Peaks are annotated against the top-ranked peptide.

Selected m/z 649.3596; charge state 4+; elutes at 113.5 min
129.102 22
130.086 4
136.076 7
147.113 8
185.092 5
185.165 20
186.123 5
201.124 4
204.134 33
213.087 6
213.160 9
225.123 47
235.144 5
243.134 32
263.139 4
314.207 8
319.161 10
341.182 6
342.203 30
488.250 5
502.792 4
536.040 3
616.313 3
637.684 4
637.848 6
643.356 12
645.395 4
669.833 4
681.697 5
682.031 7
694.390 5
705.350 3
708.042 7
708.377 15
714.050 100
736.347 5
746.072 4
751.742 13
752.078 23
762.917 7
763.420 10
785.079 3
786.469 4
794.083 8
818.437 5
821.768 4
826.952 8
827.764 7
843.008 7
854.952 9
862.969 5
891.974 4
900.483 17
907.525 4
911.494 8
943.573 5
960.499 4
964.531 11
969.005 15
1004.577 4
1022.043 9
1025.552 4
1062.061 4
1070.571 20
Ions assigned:
147.113: y1
204.134: y2
319.161: y3
637.848: y11++
694.390: y12++
762.917: y13++
826.952: y14++
900.483: y15++
964.531: y16++
643.356: y16+++
1022.043: y17++
681.697: y17+++
714.050: y18+++
751.742: y19+++
243.134: b2
342.203: b3
129.102: y1-H2O
130.086: y1-NH3
186.123: y2-H2O
818.437: y14-NH3++
891.974: y15-NH3++
1062.061: y18-NH3++
225.123: b2-H2O
314.207: a3
185.092: int PD-CO
185.165: int LV-CO
213.087: int PD
213.160: int LV
341.182: int PDK
488.250: int PDKF
616.313: int PDKFQ
682.031: y17+++ isotope
752.078: y19+++ isotope
763.420: y13++ isotope
Best hit: [+42.0106]-SLVIPDKFQHILRIMNTNIDGK, probability 0.99
Chemical formula: C116H192N32O33S
Calculated monoisotopic mass: 2593.4050 Da
Share of listed intensity explained: 73%
Bond coverage: 13 of 21
Organism: Trichoplusia ni
Order not shown by the fragments: S1-L2, L12-I19

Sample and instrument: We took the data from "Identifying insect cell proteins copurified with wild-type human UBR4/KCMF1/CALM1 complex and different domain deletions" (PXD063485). The origin of the sample is Trichoplusia ni. Proteins were digested with trypsin. MS/MS on Orbitrap Exploris 480, fragmentation by HCD.